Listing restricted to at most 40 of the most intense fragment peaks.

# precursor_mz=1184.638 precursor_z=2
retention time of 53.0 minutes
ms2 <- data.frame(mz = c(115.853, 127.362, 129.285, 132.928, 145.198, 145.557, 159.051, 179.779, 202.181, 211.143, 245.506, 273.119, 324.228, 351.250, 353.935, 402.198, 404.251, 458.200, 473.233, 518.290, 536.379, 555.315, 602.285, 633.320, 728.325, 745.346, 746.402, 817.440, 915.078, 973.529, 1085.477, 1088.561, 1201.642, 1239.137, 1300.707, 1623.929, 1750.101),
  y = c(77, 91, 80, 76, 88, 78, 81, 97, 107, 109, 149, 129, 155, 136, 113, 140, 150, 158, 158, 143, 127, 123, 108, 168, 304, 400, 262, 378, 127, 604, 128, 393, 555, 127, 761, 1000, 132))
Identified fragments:
1623.929	y16
1300.707	y13
973.529	y10
1201.642	y12
745.346	b8
1088.561	y11
817.440	y8
728.325	b8-NH3
746.402	y7
633.320	y6
473.233	b5
324.228	internal PLI
404.251	y4
518.290	y5
402.198	b4
273.119	internal NAS
536.379	internal PLIVI
211.143	internal PL
Ranked matches:
1. SSLNASNAPLIVIDGVALDNTGVK (confidence 99%)
Monoisotopic mass: 2367.2646 Da
Cleavages seen: 12 of 23
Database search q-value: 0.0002
Neutral mass: 2367.261 Da

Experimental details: Species sampled: Prevotella intermedia ATCC 25611 = DSM 20706. The sample: strain: ATCC 25611. Digested with trypsin. Instrument of acquisition: Orbitrap Fusion Lumos.